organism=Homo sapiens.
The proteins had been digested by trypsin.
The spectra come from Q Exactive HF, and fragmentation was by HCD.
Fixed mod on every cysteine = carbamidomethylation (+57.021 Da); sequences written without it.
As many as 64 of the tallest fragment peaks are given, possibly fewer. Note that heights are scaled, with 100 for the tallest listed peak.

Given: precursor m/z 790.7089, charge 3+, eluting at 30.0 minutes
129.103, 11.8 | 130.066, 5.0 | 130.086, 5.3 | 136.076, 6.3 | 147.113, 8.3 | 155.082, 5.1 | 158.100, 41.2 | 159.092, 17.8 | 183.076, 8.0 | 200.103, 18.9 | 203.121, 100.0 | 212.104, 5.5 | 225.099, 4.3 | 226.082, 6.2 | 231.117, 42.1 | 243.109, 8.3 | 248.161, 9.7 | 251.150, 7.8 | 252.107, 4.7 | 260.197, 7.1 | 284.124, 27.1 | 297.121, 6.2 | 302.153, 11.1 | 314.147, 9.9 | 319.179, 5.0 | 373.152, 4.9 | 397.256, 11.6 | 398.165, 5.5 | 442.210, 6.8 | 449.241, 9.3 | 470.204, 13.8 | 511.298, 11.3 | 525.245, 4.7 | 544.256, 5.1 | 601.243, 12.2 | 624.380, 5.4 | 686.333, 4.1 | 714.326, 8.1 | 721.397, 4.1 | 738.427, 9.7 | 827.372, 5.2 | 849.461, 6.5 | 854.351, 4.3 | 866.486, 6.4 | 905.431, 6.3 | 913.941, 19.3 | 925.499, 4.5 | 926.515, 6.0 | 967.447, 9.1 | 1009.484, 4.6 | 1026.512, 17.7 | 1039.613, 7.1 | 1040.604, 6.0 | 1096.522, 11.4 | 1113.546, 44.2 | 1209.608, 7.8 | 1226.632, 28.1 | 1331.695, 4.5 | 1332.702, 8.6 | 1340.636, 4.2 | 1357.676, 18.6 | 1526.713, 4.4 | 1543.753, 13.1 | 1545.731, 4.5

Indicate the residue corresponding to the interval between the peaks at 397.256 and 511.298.
Spacing 114.042 -> asparagine (N), residue mass 114.043.

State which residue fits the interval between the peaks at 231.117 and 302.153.
A gap of 71.036 fits alanine (A), residue mass 71.037.

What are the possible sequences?
MVAQNPGEWMLSCQNLNHLK
Probability: 99%

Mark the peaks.
129.103 is y1-H2O; 130.086 is y1-NH3; 147.113 is y1; 155.082 is int(PG); 159.092 is imm(W); 200.103 is int(AQ); 203.121 is a2; 212.104 is int(NP); 231.117 is b2; 243.109 is int(QN); 251.150 is int(HL); 260.197 is y2; 284.124 is int(PGE); 302.153 is b3; 314.147 is int(AQN); 373.152 is int(GEW); 397.256 is y3; 398.165 is int(NPGE); 470.204 is int(PGEW); 511.298 is y4; 544.256 is b5; 601.243 is int(PGEWM); 624.380 is y5; 714.326 is int(PGEWML); 721.397 is y6-NH3; 738.427 is y6; 827.372 is b8; 849.461 is y7-NH3; 866.486 is y7; 905.431 is y15-NH3^2; 913.941 is y15^2; 1009.484 is y8-NH3; 1026.512 is y8; 1096.522 is y9-NH3; 1113.546 is y9; 1209.608 is y10-NH3; 1226.632 is y10; 1340.636 is y11-NH3; 1357.676 is y11; 1526.713 is y12-NH3; 1543.753 is y12